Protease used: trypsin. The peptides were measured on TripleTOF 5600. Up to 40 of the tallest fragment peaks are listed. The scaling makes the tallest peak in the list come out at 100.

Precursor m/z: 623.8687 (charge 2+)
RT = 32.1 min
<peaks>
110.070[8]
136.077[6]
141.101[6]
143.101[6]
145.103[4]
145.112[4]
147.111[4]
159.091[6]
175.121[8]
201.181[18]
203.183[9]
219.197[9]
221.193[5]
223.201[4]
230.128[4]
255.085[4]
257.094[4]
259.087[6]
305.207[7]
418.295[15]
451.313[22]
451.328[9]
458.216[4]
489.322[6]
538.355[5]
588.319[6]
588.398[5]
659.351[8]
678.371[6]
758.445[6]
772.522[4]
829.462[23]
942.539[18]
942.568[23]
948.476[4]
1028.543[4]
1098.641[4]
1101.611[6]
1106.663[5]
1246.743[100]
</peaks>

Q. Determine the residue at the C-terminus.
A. R = arginine.

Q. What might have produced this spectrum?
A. [+304.2054]-LAVALWNR
How sure: 0.99

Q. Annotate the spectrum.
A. 159.091 is imm W, 175.121 is y1, 418.295 is b1, 458.216 is y3-NH3, 489.322 is b2, 588.319 is y4, 588.398 is b3, 659.351 is y5, 758.445 is y6, 772.522 is b5, 829.462 is y7, 1246.743 is p

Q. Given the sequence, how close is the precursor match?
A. Calculation gives m/z 623.8823, hence an error of -21.8 ppm.

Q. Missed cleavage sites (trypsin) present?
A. Zero.

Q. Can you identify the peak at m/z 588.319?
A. At m/z 588.319 the ion is y4, which denotes the last 4 residues (LWNR), charge 1+.

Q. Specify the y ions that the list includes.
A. y1, y4, y5, y6 and y7.